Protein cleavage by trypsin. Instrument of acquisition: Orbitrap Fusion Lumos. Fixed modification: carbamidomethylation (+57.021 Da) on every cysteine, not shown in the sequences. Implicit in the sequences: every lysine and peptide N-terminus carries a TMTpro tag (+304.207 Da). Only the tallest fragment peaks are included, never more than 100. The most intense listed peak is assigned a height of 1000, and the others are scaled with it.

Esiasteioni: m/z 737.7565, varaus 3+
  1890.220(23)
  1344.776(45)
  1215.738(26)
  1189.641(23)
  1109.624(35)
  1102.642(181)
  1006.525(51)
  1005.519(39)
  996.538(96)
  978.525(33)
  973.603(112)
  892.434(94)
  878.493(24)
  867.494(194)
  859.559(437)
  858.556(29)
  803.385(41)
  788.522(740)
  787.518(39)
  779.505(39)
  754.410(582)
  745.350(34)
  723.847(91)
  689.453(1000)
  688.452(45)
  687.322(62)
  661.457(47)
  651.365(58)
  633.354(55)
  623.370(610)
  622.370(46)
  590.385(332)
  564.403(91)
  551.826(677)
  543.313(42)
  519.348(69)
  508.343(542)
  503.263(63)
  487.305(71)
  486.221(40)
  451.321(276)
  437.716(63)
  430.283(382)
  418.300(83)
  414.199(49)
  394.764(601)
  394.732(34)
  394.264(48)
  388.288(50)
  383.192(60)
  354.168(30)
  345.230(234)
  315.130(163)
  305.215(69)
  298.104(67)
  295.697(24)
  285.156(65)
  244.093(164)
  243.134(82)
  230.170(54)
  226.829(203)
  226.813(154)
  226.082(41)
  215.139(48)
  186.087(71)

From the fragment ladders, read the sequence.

The neutral mass of the precursor (m/z 737.7565, 3+) is 2210.248 Da.

Start at 19.018 (water plus a proton) and follow the y series from the C-terminus:
y1 451.321: +432.303 = K(+304.21)
y2 508.343: +57.022 = G
y3 623.370: +115.027 = D
y4 754.410: +131.040 = M
y5 867.494: +113.084 = L/I
y6 996.538: +129.044 = E
y7 1109.624: +113.086 = L/I
Last y ion to whole peptide (MH+): 1101.63 = an unresolved gap

b ions in order from the N-terminus, measured from a proton (1.007):
b1 418.300: +417.293 = L/I with the terminal +304.21
b2 519.348: +101.048 = T
b3 590.385: +71.037 = A
b4 689.453: +99.068 = V
b5 788.522: +99.069 = V
b6 859.559: +71.037 = A
b7 973.603: +114.044 = N
b8 1102.642: +129.039 = E
b9 1215.738: +113.096 = L/I
b10 1344.776: +129.038 = E

LTAVVANELEIMDGK matches; calculated mass 2210.248 Da. The steps do not tell L from I, so the letters chosen there are not shown by the ladders.

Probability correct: 99%
Peak annotations: int. AN at 186.09 | int. EL-CO at 215.14 | int. NE-H2O at 226.08 | int. EL at 243.13 | int. NE at 244.09 | int. VAN at 285.16 | cleaved tag at 305.22 | int. ANE at 315.13 | int. VANE at 414.20 | b1 at 418.30 | y1 at 451.32 | int. NELE at 486.22 | y2 at 508.34 | b2 at 519.35 | b3 at 590.39 | y3 at 623.37 | a4 at 661.46 | b4 at 689.45 | y4 at 754.41 | b5 at 788.52 | b6 at 859.56 | y5 at 867.49 | b7 at 973.60 | y6-H2O at 978.53 | y6 at 996.54 | b8 at 1102.64 | y7 at 1109.62 | b9 at 1215.74 | b10 at 1344.78